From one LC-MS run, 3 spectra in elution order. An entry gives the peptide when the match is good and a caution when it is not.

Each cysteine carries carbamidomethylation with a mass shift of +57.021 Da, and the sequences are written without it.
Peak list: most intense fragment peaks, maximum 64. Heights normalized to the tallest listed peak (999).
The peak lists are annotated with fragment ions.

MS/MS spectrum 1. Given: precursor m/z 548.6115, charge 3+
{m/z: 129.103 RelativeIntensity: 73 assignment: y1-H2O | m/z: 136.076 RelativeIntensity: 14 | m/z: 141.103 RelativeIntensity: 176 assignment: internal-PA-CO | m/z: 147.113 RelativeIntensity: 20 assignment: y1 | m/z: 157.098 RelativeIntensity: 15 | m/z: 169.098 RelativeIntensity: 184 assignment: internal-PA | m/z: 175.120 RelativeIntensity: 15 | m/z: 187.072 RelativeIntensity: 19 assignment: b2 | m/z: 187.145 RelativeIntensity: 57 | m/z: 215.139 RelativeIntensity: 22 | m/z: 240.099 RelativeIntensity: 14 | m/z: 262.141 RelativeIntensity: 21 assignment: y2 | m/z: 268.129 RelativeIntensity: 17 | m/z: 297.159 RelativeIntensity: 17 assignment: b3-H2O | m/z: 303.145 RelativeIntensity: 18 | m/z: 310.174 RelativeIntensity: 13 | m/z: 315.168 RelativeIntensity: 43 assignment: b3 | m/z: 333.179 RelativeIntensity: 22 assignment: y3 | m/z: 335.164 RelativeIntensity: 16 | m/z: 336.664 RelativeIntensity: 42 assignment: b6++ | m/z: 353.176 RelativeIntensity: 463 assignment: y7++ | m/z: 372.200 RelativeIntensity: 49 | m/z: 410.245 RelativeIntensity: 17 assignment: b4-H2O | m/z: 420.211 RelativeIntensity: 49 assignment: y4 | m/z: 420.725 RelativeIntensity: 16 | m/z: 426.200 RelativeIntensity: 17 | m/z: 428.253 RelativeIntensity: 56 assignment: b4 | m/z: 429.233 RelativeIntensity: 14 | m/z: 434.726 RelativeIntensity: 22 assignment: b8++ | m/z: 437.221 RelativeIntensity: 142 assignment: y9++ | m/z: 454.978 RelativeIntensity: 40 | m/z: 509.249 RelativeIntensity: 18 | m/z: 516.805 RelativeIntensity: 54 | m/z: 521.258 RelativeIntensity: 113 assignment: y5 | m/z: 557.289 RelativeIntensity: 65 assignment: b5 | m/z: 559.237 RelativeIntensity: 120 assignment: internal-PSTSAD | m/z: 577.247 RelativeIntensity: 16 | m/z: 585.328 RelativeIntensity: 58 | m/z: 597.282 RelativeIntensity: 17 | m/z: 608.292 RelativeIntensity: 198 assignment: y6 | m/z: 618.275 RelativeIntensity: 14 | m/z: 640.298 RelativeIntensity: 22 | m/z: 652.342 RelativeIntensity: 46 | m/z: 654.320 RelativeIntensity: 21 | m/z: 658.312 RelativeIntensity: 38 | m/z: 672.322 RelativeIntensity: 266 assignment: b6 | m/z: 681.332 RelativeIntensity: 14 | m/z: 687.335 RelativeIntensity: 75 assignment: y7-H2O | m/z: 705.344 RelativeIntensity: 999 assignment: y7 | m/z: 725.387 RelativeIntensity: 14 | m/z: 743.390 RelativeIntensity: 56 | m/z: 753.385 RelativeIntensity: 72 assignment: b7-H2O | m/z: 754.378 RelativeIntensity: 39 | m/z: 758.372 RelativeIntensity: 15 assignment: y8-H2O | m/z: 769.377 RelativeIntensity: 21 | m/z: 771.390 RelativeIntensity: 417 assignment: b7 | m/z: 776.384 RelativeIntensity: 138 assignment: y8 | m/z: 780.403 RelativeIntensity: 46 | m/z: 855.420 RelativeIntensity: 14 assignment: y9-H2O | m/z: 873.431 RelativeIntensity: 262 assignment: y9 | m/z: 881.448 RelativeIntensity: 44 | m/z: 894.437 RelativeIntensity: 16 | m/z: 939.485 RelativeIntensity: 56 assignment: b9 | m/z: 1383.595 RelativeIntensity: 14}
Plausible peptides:
1. ADKIEDVPAPSTSADK - high
Precursor error: +4.7 ppm | Matched intensity: 82% | Protein's organism: Homo sapiens | Order not fixed by the main ion series: A1-D2

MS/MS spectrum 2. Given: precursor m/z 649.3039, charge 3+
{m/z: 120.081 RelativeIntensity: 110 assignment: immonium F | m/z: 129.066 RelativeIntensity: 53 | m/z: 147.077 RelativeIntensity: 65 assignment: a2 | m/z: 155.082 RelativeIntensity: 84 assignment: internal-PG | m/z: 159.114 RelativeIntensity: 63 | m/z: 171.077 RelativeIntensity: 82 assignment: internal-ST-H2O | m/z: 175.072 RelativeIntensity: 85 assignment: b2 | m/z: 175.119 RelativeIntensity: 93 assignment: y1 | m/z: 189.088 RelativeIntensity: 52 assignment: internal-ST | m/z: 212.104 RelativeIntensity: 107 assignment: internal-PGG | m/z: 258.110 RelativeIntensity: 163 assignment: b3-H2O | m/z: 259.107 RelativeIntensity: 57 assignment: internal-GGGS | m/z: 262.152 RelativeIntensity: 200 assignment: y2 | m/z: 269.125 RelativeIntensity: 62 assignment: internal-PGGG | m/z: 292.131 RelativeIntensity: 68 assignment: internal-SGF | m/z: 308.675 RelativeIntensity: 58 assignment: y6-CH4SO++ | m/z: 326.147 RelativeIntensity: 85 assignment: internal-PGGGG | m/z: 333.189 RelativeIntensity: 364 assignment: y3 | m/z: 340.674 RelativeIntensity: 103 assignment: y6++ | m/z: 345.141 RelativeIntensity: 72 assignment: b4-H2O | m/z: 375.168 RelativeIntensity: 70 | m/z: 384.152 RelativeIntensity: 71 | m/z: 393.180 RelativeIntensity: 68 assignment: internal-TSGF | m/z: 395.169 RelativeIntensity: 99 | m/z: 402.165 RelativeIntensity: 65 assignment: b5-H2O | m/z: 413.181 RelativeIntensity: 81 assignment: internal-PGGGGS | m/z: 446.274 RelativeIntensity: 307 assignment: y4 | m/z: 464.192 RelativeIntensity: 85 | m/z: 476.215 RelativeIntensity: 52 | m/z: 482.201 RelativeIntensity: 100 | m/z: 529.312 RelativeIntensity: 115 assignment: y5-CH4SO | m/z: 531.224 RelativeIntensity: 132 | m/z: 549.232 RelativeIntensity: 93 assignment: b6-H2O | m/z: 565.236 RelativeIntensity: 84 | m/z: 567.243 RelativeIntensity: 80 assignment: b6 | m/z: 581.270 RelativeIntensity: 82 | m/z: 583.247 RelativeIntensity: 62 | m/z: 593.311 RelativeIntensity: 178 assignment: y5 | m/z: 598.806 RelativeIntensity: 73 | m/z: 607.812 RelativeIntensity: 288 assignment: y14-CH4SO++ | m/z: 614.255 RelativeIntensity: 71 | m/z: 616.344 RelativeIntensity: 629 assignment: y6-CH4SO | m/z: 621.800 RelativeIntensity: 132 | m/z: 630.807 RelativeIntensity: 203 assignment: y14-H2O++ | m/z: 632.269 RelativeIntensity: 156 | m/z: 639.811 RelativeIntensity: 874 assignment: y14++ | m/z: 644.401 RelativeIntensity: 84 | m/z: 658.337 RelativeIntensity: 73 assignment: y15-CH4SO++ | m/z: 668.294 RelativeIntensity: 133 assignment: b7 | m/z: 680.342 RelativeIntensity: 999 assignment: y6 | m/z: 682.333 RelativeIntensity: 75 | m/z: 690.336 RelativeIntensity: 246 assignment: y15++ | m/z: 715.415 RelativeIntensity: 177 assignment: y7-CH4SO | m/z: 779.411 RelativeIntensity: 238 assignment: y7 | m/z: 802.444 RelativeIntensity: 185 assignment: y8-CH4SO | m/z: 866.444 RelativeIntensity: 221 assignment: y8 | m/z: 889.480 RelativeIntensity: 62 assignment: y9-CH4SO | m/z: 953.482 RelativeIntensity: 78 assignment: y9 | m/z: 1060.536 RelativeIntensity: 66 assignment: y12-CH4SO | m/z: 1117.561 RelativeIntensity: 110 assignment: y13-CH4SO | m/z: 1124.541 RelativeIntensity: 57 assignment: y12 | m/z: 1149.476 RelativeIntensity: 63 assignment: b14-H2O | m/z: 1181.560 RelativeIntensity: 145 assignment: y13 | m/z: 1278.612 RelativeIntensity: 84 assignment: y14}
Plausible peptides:
1. SSTSGFTPGGGGSSVSM[Oxidation]IASR - high
Precursor error: +2.6 ppm | Matched intensity: 84% | Protein's organism: Homo sapiens | Order not fixed by the main ion series: T3-F6

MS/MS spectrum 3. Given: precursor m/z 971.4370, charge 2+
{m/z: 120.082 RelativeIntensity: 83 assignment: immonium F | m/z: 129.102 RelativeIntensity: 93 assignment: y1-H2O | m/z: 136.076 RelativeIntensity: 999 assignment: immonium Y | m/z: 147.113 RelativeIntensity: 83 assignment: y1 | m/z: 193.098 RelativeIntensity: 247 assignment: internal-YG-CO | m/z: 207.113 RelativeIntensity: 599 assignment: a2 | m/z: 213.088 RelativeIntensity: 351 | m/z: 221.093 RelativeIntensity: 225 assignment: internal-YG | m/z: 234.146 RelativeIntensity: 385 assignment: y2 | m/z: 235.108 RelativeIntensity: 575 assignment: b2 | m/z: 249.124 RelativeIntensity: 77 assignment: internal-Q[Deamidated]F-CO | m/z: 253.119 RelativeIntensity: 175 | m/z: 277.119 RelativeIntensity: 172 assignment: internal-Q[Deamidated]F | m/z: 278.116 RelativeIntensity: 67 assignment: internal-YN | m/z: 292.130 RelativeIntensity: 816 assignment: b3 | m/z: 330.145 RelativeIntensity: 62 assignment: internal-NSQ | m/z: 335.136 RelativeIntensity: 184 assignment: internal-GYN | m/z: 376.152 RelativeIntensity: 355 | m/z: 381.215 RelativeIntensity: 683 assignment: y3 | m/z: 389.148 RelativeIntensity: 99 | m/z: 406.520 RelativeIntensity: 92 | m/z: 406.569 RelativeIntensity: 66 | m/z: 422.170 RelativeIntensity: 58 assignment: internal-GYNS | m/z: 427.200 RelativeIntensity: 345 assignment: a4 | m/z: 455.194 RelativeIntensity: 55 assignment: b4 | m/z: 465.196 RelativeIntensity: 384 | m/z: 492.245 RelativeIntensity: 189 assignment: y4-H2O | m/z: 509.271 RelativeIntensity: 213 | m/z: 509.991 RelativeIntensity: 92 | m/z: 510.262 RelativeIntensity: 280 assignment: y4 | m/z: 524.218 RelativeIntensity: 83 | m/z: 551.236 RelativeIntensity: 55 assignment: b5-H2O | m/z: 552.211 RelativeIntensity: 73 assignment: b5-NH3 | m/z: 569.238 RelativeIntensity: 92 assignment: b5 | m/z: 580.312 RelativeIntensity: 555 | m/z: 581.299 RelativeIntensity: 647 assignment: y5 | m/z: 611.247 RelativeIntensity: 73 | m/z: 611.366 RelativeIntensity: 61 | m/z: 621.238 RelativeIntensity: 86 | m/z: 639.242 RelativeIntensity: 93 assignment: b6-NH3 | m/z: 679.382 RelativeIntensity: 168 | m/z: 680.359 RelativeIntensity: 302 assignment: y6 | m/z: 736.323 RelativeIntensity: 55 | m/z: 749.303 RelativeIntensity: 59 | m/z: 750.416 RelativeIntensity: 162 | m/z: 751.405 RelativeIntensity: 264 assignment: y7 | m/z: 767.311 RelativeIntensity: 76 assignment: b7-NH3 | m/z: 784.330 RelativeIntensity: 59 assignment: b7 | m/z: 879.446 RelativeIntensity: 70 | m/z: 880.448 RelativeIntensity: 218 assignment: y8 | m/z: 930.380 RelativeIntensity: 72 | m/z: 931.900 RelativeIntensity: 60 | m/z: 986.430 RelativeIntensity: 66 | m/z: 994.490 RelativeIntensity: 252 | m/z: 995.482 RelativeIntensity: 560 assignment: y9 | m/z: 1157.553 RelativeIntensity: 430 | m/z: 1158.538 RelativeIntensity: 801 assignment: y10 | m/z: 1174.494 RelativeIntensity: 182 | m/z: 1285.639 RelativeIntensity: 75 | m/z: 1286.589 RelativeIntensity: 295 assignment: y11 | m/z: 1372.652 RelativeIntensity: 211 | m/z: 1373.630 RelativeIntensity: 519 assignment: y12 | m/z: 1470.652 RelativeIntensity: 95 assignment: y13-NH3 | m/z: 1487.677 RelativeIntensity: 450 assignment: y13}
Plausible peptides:
1. AYGYNSQYDEAVAQ[Deamidated]FSK - medium
2. AYGYNSQ[Deamidated]YDEAVAQFSK - very low
Protein's organism: Homo sapiens

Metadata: The sample under study is from Homo sapiens. How were the ions fragmented? By HCD.